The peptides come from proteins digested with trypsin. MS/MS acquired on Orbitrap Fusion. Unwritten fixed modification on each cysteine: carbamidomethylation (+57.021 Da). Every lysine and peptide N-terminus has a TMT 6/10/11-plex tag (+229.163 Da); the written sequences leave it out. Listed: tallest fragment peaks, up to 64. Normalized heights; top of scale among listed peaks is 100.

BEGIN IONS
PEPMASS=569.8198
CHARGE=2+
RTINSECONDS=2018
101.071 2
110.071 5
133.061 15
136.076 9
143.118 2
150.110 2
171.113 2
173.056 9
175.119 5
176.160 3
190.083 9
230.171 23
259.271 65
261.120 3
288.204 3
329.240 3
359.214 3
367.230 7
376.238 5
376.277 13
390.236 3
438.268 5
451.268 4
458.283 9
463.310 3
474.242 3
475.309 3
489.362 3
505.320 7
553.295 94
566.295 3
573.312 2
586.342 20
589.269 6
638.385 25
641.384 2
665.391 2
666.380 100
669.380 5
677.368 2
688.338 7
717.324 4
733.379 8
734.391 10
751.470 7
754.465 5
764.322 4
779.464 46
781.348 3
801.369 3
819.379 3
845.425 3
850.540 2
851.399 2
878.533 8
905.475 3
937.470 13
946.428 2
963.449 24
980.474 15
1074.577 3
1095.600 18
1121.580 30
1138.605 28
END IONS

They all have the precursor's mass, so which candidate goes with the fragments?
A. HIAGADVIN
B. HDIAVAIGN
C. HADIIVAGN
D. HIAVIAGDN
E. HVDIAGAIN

Result: C, HADIIVAGN. Compare the matched b and y ions: 2 for A, 4 for B, 10 for C, 2 for D and 2 for E.

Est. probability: 90%
Peak identities: 133.061 y1 +N | 190.083 y2 +G | 261.120 y3 +A | 367.230 b1 +H | 438.268 b2 +A | 553.295 b3 +D | 666.380 b4 +I | 779.464 b5 +I | 390.236 b5^2 | 878.533 b6 +V | 173.056 y2-NH3 | 638.385 a4 | 751.470 a5 | 850.540 a6 | 143.118 int. VA-CO | 171.113 int. VA | 110.071 Imm-H | 230.171 tag ion